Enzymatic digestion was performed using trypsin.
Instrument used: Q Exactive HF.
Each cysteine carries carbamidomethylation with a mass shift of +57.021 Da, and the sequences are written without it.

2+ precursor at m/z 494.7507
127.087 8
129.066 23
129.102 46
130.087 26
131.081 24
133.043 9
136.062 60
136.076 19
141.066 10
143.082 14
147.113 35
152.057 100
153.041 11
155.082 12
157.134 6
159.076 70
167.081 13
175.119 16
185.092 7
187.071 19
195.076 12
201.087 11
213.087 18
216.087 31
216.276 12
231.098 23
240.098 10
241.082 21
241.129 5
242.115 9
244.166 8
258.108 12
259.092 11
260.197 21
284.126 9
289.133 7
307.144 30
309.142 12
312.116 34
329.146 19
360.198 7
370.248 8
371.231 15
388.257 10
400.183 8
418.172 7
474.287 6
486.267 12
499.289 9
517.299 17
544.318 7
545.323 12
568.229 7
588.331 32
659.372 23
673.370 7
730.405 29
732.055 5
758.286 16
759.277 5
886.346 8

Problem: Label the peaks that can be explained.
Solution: 129.10 is y_1-H2O, 130.09 is y_1-NH3, 147.11 is y_1, 231.10 is a_2, 241.08 is b_2-H2O, 259.09 is b_2, 260.20 is y_2, 312.12 is b_3-H2O, 329.15 is int. AEQ, 371.23 is y_3-NH3, 388.26 is y_3, 400.18 is int. AAEQ, 499.29 is y_4-H2O, 517.30 is y_4, 588.33 is y_5, 659.37 is y_6, 730.41 is y_7

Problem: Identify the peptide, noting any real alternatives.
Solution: EEAAAEQLK, probability 99%

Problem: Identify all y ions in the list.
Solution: y1, y2, y3, y4, y5, y6 and y7.

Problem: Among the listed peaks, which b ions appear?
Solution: b2.

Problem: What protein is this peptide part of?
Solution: 3-methyl-2-oxobutanoate hydroxymethyltransferase (panB, B4EUD3, Proteus mirabilis), residues 156 to 164.

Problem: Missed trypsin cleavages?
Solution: None.